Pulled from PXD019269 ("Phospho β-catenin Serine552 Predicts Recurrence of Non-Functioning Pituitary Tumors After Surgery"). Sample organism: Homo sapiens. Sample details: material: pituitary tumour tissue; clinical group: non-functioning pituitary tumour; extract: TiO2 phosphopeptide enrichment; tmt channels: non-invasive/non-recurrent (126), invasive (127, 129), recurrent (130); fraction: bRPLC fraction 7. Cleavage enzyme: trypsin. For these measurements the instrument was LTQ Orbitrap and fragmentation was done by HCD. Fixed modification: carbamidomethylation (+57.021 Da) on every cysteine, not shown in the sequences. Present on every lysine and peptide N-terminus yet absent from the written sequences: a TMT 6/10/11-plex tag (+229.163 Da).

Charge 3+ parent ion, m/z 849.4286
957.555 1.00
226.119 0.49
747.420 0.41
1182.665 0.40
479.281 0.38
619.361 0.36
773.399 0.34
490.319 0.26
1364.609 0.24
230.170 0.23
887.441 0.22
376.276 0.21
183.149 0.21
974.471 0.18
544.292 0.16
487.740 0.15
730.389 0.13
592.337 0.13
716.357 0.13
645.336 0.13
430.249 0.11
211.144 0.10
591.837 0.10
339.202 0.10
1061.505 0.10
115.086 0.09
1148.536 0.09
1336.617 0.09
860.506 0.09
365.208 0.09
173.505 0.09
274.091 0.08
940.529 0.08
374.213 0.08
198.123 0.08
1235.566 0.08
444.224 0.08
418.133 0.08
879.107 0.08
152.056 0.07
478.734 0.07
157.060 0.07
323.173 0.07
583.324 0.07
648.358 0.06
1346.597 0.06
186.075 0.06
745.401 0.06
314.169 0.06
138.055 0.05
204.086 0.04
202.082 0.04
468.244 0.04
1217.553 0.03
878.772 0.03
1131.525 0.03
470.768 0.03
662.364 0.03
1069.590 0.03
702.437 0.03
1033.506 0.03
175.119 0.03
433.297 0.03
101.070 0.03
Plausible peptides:
- AENTQNSSSSEPQPIQENK (high)
Molecular formula: C99[13C]8H174N28[15N]2O41
Theoretical neutral mass: 2545.2662 Da
Precursor mass error: -0.9 ppm
Intensity explained: 83%
Bonds covered: 16 of 18
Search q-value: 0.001
Protein match: Ral GTPase-activating protein subunit alpha-2 (RALGAPA2, Q2PPJ7)
Taxon: Homo sapiens
Neutral mass: 2545.264 Da
Residues the ladder does not order: A1-E2, P12-Q13
Peak assignments: y6 at 957.555, int. PQ at 226.119, y4 at 747.420, y8 at 1182.665, y6++ at 479.281, y3 at 619.361, b5 at 773.399, y2 at 490.319, b11 at 1364.609, cleaved tag at 230.170, b6 at 887.441, y1 at 376.276, int. PI-CO at 183.149, b7 at 974.471, b3 at 544.292, y4-NH3 at 730.389, y8++ M+1 at 592.337, b4 at 645.336, b2 at 430.249, int. PI at 211.144, y8++ at 591.837, int. QPI at 339.202, b8 at 1061.505, b9 at 1148.536, a11 at 1336.617, y5 at 860.506, y4-H2O++ at 365.208, y6-NH3 at 940.529, y4++ at 374.213, int. PQ-CO at 198.123, b10 at 1235.566, int. PQP at 323.173, y8-NH3++ at 583.324, b11-H2O at 1346.597, a5 at 745.401, int. NS at 202.082, int. PIQE at 468.244, b10-H2O at 1217.553, y6-NH3++ at 470.768, a8 at 1033.506, imm Q at 101.070